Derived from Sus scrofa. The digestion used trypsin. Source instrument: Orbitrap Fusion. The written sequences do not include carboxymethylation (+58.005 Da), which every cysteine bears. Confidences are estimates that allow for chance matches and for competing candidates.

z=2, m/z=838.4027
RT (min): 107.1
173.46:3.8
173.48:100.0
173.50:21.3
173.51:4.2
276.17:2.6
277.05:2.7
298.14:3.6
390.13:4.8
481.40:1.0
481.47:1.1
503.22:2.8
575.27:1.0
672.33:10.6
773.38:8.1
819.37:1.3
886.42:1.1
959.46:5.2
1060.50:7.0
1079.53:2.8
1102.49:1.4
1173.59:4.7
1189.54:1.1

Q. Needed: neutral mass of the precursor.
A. (m/z − 1.00728) × 2 = 1674.791 Da.

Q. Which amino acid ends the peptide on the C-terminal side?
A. Arginine, i.e. R.

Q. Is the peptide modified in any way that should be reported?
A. None.

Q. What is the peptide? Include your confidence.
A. DCLILTWTPPSDTR
Confidence: very high

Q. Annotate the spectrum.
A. 276.17 y2 | 672.33 y6 | 773.38 y7 | 959.46 y8 | 1060.50 y9 | 1173.59 y10 | 277.05 b2 | 390.13 b3 | 503.22 b4

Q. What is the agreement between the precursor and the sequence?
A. The error is -0.9 ppm, given a calculated m/z of 838.4034.